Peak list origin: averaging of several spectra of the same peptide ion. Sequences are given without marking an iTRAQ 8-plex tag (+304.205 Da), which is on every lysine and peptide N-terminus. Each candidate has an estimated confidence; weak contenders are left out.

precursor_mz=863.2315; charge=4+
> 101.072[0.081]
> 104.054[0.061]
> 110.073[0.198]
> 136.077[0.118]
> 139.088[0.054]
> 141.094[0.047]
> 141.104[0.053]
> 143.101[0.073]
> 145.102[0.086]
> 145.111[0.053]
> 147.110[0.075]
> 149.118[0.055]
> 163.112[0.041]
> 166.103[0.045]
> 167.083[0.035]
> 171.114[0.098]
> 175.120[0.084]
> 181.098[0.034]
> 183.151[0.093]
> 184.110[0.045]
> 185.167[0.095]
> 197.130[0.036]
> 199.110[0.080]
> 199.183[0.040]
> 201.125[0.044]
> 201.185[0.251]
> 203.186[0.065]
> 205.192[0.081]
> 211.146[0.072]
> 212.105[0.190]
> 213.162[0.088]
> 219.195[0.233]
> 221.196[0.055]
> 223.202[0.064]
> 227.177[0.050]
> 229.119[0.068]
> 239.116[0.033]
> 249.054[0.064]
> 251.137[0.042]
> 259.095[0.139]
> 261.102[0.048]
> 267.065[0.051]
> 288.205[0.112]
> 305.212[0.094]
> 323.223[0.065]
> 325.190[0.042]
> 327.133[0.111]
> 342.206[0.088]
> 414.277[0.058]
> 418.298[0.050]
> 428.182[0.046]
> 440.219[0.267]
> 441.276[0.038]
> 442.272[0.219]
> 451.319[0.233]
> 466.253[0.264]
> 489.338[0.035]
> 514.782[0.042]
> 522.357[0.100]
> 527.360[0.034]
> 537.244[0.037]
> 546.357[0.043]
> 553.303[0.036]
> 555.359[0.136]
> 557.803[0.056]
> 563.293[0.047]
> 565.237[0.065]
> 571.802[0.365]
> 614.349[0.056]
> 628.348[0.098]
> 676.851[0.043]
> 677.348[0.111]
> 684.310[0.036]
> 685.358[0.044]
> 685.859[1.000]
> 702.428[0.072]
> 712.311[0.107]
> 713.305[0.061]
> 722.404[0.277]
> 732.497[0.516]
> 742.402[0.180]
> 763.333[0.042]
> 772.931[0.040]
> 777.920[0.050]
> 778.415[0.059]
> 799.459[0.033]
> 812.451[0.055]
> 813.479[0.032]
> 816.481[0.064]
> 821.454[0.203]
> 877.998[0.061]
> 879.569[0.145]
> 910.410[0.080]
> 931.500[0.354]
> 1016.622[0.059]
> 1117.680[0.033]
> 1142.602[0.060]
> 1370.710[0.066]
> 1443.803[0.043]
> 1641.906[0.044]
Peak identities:
y1: 451.319
y2: 522.357
y4: 732.497
y5: 879.569
y6: 1016.622
y7: 1117.680
y10: 1443.803
y10++: 722.404
y11++: 772.931
y12: 1641.906
y12++: 821.454
y13++: 877.998
b1: 442.272
b2: 555.359
b3: 702.428
b4: 816.481
b5: 931.500
b5++: 466.253
b6++: 514.782
b7: 1142.602
b7++: 571.802
b8++: 628.348
b9: 1370.710
b9++: 685.859
b10++: 742.402
y12-H2O++: 812.451
b7-NH3++: 563.293
b9-H2O++: 676.851
b9-NH3++: 677.348
a1: 414.277
a2: 527.360
PT-CO internal: 171.114
PT-H2O internal: 181.098
IP-CO internal: 183.151
PN-CO internal: 184.110
IV-CO internal: 185.167
PT internal: 199.110
LI-CO internal: 199.183
ID-CO internal: 201.125
IP internal: 211.146
PN internal: 212.105
IV internal: 213.162
LI internal: 227.177
ID internal: 229.119
TH internal: 239.116
PNI internal: 325.190
NDP internal: 327.133
IDL internal: 342.206
TPND internal: 428.182
DPNI internal: 440.219
DLIV internal: 441.276
PNIDL internal: 553.303
PNDTH internal: 565.237
PNDTHF internal: 712.311
immonium H: 110.073
intact tag: 305.212
PNDTHF internal isotope: 713.305
Top hit: HLFNDPNIDLIVIPTPNDTHFPLAK (99%)
PTMs: only the fixed ones
Elemental formula: C146[13C]14H249N39[15N]2O43
Matched intensity: 71%
Backbone bonds with an ion: 20 of 24
Organism: Escherichia coli
Order not fixed by the main ion series: I11-V12, P16-D18, P22-L23

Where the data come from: The analysed material came from Escherichia coli. The technique used to fragment the peptides was HCD.